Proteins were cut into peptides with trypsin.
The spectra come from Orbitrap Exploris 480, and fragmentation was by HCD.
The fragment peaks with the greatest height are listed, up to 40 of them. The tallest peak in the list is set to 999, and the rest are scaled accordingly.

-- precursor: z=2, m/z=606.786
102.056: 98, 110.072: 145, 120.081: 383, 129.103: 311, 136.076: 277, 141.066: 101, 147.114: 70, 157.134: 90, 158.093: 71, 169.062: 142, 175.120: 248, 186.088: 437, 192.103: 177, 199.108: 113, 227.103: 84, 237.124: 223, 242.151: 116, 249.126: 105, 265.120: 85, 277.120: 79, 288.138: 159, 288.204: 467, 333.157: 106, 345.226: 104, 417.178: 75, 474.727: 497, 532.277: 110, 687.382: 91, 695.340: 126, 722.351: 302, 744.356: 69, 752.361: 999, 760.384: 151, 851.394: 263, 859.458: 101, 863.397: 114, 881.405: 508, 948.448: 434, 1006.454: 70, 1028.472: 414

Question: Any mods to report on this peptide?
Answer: Nope.

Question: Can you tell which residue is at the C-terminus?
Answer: The residue is arginine (R).

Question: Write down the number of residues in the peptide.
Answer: The peptide is 10 residues long.

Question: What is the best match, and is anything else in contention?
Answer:
  YTPEDFDAVR [very strong]

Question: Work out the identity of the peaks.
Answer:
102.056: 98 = immonium E, 110.072: 145 = unassigned, 120.081: 383 = immonium F, 129.103: 311 = unassigned, 136.076: 277 = immonium Y, 141.066: 101 = unassigned, 147.114: 70 = unassigned, 157.134: 90 = unassigned, 158.093: 71 = y1-NH3, 169.062: 142 = unassigned, 175.120: 248 = y1, 186.088: 437 = unassigned, 192.103: 177 = unassigned, 199.108: 113 = unassigned, 227.103: 84 = unassigned, 237.124: 223 = a2, 242.151: 116 = unassigned, 249.126: 105 = unassigned, 265.120: 85 = b2, 277.120: 79 = unassigned, 288.138: 159 = unassigned, 288.204: 467 = unassigned, 333.157: 106 = unassigned, 345.226: 104 = y3, 417.178: 75 = unassigned, 474.727: 497 = y8(2+), 532.277: 110 = unassigned, 687.382: 91 = unassigned, 695.340: 126 = unassigned, 722.351: 302 = y6, 744.356: 69 = unassigned, 752.361: 999 = unassigned, 760.384: 151 = unassigned, 851.394: 263 = y7, 859.458: 101 = unassigned, 863.397: 114 = unassigned, 881.405: 508 = unassigned, 948.448: 434 = y8, 1006.454: 70 = unassigned, 1028.472: 414 = unassigned

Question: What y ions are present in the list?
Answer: y1, y3, y6, y7 and y8.

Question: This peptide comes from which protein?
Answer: Glycosyl transferase, group 2 family protein (DVU_2352, Q729J8, Nitratidesulfovibrio vulgaris), residues 519 to 528.